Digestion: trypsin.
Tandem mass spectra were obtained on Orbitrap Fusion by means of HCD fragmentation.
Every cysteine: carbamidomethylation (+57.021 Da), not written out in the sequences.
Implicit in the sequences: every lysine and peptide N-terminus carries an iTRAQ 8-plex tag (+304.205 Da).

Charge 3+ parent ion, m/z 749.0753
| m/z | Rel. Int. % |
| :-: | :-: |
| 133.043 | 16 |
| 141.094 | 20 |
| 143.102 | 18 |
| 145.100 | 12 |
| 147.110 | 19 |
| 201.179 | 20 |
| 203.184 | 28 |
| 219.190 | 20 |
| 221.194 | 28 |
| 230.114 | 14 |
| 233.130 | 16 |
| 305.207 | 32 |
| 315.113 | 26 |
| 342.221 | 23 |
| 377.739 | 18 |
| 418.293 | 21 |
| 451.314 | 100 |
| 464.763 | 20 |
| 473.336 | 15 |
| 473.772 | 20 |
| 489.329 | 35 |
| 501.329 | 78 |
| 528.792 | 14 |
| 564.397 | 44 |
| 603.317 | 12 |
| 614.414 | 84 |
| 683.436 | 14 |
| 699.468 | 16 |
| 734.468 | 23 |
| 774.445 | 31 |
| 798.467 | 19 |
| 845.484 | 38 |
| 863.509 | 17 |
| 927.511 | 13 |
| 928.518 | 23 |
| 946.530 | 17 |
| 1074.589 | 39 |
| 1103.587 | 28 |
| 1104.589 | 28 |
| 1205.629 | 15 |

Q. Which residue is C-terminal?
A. Residue: lysine (K).

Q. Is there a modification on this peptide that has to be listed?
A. Yes, the peptide has oxidation on M12.

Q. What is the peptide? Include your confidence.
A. PVICATQMLESM(ox)IK (confident)

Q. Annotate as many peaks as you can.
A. 451.314 -> y1+, 614.414 -> b3+, 501.329 -> b2+, 564.397 -> y2+, 1074.589 -> b7+, 845.484 -> b5+, 774.445 -> b4+, 928.518 -> b6-H2O+, 734.468 -> y4-CH4SO+, 798.467 -> y4+, 863.509 -> y5-CH4SO+, 946.530 -> b6+, 133.043 -> immonium C(cam), 473.336 -> a2+, 1205.629 -> b8+, 230.114 -> int. TQ, 927.511 -> y5+